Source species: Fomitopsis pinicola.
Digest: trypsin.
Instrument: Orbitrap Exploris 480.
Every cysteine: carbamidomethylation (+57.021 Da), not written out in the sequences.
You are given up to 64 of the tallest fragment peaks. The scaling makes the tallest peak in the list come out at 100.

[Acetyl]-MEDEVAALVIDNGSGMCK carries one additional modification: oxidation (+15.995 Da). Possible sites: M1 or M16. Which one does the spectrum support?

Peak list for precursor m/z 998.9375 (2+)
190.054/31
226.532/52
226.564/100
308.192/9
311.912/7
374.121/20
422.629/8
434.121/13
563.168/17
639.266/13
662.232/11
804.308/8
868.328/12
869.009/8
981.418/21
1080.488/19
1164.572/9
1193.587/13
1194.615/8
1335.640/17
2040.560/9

M1 bears the modification, and the peptide is [Acetyl]-M[Oxidation]EDEVAALVIDNGSGMCK. The observation of b1 at 190.054, y9 at 981.418 and y10 at 1080.488 is consistent with M1 and inconsistent with M16.

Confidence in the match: 0.99
Fragment annotation: 190.05 = b1 | 981.42 = y9 | 374.12 = internal-EDE | 1080.49 = y10 | 1335.64 = y13 | 563.17 = b4 | 639.27 = y6 | 434.12 = b3 | 1193.59 = y11 | 868.33 = y8 | 662.23 = b5 | 804.31 = b7